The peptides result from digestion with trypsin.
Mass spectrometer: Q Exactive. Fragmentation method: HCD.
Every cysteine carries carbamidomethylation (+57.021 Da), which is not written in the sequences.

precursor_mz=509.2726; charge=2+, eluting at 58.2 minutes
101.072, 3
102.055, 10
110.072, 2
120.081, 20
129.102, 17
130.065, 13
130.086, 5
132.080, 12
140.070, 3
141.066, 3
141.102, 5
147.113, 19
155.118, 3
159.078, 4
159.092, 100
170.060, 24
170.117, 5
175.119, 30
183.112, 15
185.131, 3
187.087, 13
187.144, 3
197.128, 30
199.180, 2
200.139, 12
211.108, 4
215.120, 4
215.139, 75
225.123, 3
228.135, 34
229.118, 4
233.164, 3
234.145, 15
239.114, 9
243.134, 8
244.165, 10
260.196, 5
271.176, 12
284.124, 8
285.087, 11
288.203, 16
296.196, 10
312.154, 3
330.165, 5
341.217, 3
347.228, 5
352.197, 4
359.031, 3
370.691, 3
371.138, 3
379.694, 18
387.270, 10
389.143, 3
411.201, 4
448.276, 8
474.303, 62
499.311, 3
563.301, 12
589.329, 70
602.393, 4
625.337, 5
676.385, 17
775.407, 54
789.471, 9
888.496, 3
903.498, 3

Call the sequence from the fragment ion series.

The neutral mass of the precursor (m/z 509.2726, 2+) is 1016.531 Da.

Beginning at water plus a proton (19.018), read the y ions from the C-terminus:
y1 175.119: +156.101 = R
y2 288.203: +113.084 = L/I
y3 387.270: +99.067 = V
y4 474.303: +87.033 = S
y5 589.329: +115.026 = D
y6 775.407: +186.078 = W
y7 888.496: +113.089 = L/I
The whole peptide (MH+) lies 129.04 above the last y ion, matching E

Peptide match ELWDSVLR; calc. mass 1016.529 Da. Note that the steps do not separate L from I.

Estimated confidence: confident
Explained peaks:
| m/z | ion |
|---|---|
| 175.119 | y1 +R |
| 288.203 | y2 +L |
| 387.270 | y3 +V |
| 474.303 | y4 +S |
| 589.329 | y5 +D |
| 775.407 | y6 +W |
| 888.496 | y7 +L |
| 243.134 | b2 +EL |
| 271.176 | y2-NH3 |
| 379.694 | y6-NH3^2 |
| 225.123 | b2-H2O |
| 411.201 | b3-H2O |
| 102.055 | a1 |
| 215.139 | a2 |
| 371.138 | WDS-H2O internal |
| 389.143 | WDS internal |
| 159.092 | imm W |